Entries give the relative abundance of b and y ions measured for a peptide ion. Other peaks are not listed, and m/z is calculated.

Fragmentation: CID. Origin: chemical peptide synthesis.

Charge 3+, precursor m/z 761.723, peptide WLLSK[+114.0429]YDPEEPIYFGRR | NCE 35
1263.648;400 y10
1246.610;100 b9
1055.026;100 b16++
1049.042;500 y16++
1020.515;1200 b7
992.500;1999 y15++
935.958;2099 y14++
908.510;200 y7
905.488;300 b6
892.442;500 y13++
771.373;1000 y12++
742.425;800 b5
698.373;300 y5
689.841;800 y11++
688.330;200 b10++
632.328;9999 y10++
623.809;100 b9++
583.801;100 y9++
519.280;800 y8++
510.761;300 b7++
454.759;800 y7++
413.255;200 b3
300.171;600 b2

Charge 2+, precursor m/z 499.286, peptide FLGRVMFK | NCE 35
851.460;9999 b7
850.497;1666 y7
737.413;9999 y6
704.391;6547 b6
680.391;238 y5
573.351;952 b5
524.290;476 y4
474.282;833 b4
426.233;952 b7++
425.222;3332 y3
369.210;1190 y6++
352.699;238 b6++
294.181;2142 y2
262.649;238 y4++
261.160;952 b2
147.113;714 y1

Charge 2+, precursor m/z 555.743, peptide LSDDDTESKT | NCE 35
997.396;2375 y9
910.364;7997 y8
863.326;1999 b8
776.294;1750 b7
647.252;1500 b6
565.283;2876 y5
546.204;9999 b5
496.214;2876 b9++
335.193;625 y3
248.160;875 y2
201.123;2749 b2

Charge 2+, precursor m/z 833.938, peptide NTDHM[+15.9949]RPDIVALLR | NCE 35
1492.758;400 b13
1195.552;100 b10
983.400;1800 b8
896.556;700 y8
799.504;200 y7
776.917;300 y13++
771.320;700 b6
746.882;200 b13++
726.393;500 y12++
690.340;500 b12++
684.477;3501 y6
668.880;9999 y11++
633.798;300 b11++
615.219;100 b5
571.393;200 y5
472.324;200 y4
288.203;100 y2

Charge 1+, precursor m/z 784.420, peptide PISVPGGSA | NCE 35
695.372;800 b8
608.340;300 b7
574.283;600 y7
494.297;200 b5
487.251;800 y6
397.245;400 b4
388.183;9999 y5
298.176;200 b3

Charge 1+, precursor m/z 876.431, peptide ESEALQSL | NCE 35
747.388;200 y7
745.336;7797 b7
658.304;9999 b6
531.314;200 y5
530.246;3999 b5
460.277;1100 y4
417.162;700 b4
347.193;1300 y3
346.124;100 b3

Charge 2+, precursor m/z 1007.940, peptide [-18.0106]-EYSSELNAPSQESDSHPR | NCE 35
1743.709;1000 b16
1437.672;400 y13
1324.588;2099 y12
1317.559;200 b12
1210.545;3200 y11
1139.508;9999 y10
1042.455;700 y9
955.423;400 y8
876.373;5497 b8
870.893;400 y16++
827.364;1300 y7
805.336;200 b7
783.861;200 y14++
719.339;900 y13++
698.322;1100 y6
691.293;600 b6
662.797;400 y12++
611.290;300 y5
605.776;300 y11++
578.209;800 b5
570.257;400 y10++
496.263;1400 y4
449.167;100 b4
409.231;200 y3
362.135;200 b3

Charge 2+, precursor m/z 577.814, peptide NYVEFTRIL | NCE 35
1023.526;2099 b8
910.442;5400 b7
877.514;7402 y7
778.446;7797 y6
754.341;1100 b6
653.293;1000 b5
649.403;2800 y5
520.792;800 y8++
512.267;9999 b8++
506.225;1899 b4
502.335;1899 y4
455.725;8100 b7++
439.261;300 y7++
401.287;1700 y3
377.182;5200 b3
278.114;3899 b2
245.186;1800 y2